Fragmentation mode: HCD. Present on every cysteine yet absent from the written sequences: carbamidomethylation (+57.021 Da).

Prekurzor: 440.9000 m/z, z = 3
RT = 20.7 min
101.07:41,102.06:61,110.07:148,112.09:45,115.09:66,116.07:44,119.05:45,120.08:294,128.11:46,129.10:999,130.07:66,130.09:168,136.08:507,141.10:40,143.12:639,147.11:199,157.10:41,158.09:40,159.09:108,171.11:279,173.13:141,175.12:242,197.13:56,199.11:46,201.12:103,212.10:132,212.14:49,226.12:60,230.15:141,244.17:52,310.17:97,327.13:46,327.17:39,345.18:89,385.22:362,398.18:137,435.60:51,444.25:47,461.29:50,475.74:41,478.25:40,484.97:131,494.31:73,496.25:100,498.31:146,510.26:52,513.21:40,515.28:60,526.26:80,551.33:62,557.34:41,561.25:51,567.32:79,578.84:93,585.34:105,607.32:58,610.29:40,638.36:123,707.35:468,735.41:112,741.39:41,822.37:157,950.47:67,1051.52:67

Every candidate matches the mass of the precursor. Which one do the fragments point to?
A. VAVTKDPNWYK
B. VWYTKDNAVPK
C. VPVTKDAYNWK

Choice A, VAVTKDPNWYK. b and y ions with a match: 11 for A, 2 for B and 3 for C.

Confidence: probable
Fragment matches: 129.10 -> y1-18, 130.09 -> y1-17, 136.08 -> imm. Y, 143.12 -> a2, 147.11 -> y1, 159.09 -> imm. W, 171.11 -> b2, 310.17 -> y2, 327.13 -> int(DPN), 327.17 -> int(TKD-18), 345.18 -> int(TKD), 398.18 -> int(PNW), 444.25 -> int(VTKD), 475.74 -> y7^2, 496.25 -> y3, 513.21 -> int(DPNW), 526.26 -> y8^2, 610.29 -> y4, 707.35 -> y5, 822.37 -> y6, 950.47 -> y7, 1051.52 -> y8